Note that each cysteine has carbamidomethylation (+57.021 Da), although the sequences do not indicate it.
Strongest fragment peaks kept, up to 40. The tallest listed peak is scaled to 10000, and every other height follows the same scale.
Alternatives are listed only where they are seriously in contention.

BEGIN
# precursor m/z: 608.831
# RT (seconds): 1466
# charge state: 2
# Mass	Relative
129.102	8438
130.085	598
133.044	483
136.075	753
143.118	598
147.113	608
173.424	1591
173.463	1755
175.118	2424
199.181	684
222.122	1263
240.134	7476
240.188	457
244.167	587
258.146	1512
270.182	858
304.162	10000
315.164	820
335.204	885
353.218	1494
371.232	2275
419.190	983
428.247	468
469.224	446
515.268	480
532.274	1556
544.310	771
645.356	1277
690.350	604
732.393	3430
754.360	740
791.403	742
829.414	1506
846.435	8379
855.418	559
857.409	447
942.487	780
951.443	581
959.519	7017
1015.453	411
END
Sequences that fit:
#1 EKINSLLDER (99%)
Modified residues: none | Molecular formula: C51H89N15O19 | Matched intensity: 66% | Protein's organism: Fusobacterium nucleatum | Precursor neutral mass: 1215.647 Da
Annotation: [(175.118, "y1"), (304.162, "y2"), (419.190, "y3"), (532.274, "y4"), (645.356, "y5"), (732.393, "y6"), (846.435, "y7"), (959.519, "y8"), (544.310, "y9²⁺"), (258.146, "b2"), (371.232, "b3"), (829.414, "y7-NH3"), (942.487, "y8-NH3"), (240.134, "b2-H2O"), (353.218, "b3-H2O")]

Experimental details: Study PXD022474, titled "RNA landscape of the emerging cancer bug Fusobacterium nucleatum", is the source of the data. Species of origin: Fusobacterium nucleatum subsp. nucleatum ATCC 23726. Sample details: strain: ATCC 23726. Proteins were digested with trypsin. Fragmentation: HCD; instrument: Orbitrap Fusion.